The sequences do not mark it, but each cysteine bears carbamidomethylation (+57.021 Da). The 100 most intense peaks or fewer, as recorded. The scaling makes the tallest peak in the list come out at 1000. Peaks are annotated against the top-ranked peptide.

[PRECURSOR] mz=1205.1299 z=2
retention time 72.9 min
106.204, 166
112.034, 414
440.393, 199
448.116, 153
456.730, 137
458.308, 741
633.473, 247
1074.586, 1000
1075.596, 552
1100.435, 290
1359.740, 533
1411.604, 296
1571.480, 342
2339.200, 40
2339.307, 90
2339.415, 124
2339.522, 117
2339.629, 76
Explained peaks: 458.31 [y4], 1074.59 [y10], 1359.74 [y13 +ATL], 1075.60 [y10 iso1]
Plausible peptides:
1. WTAENATYIATLPIGYADGLIR: tentative, 60%
Precursor neutral mass: 2408.245 Da

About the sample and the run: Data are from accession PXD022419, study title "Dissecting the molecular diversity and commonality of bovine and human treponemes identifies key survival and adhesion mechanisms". Recorded for this sample: organism: Treponema pedis; material: cell pellet. Protease: trypsin. The measurements were made on Q Exactive.